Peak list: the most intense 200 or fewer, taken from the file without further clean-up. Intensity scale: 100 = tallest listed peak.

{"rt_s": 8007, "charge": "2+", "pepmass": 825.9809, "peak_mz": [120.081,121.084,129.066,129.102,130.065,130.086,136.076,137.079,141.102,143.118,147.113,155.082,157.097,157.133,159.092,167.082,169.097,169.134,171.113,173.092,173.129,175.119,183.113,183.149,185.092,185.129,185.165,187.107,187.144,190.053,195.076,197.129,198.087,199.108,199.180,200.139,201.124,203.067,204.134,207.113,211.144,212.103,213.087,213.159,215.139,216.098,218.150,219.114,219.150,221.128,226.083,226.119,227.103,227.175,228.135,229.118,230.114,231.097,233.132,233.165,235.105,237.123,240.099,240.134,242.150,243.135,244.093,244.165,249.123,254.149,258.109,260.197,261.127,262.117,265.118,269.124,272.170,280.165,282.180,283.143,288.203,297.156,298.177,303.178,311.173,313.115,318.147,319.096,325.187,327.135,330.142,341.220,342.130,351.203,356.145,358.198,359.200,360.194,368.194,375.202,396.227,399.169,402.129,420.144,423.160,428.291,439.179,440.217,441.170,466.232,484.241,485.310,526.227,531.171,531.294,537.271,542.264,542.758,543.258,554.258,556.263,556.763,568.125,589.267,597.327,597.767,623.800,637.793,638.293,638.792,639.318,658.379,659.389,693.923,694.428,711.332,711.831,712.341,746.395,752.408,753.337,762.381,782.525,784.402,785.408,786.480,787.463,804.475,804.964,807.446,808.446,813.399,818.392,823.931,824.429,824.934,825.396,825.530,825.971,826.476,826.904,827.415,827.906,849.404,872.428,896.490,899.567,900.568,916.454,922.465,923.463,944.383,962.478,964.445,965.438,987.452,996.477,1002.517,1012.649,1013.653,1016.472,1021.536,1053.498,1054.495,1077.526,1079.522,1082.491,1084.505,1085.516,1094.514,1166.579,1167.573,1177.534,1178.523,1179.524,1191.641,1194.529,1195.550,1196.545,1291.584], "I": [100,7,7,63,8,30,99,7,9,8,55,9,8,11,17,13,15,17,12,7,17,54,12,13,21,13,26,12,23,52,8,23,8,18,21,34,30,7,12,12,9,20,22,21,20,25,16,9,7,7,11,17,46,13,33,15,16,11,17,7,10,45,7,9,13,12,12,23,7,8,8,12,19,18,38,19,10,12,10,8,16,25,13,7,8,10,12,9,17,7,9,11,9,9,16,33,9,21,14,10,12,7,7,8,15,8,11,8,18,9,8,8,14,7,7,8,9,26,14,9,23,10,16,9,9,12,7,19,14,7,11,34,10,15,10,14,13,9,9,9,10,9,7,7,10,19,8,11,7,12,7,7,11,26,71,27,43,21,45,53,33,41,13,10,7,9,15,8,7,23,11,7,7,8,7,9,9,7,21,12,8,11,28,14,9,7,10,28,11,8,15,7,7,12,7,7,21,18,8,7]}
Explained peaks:
y1 +K	147.113
y2 +A	218.150
y6	658.379
y7 +K	786.480
y8 +I	899.567
y9 +L	1012.649
y12(2+) +FNI	693.923
b2 +TY	265.118
b4 +FN	526.227
b5 +I	639.318
b6 +L	752.408
y1-H2O	129.102
y1-NH3	130.086
y2-H2O	200.139
y2-NH3	201.124
a2	237.123
NIL internal	341.220
FNI internal	375.202
Imm-F	120.081
Imm-Y	136.076
Imm-F isotope	121.084
Imm-Y isotope	137.079
y12(2+) isotope	694.428
y8 isotope	900.568
y9 isotope	1013.653
Candidates:
* TYFNILIKPETLAK (very high, 99%)
Monoisotopic mass: 1649.9392 Da
Precursor mass error: +4.8 ppm
Intensity explained: 22%
Protein match: Nardilysin (NRDC, O43847)
Protein positions: 801-814
Taxon: Homo sapiens
Residues whose order the peaks leave open: T1-Y2, F3-N4, P9-L12

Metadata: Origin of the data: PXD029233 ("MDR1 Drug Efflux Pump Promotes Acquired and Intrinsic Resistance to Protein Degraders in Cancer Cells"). The sample was taken from Homo sapiens. The sample: strain: SUM159; material: cancer cells; resistance: MZ1-resistant; extract: total proteome. The peptides result from digestion with trypsin. Fragmentation technique: HCD.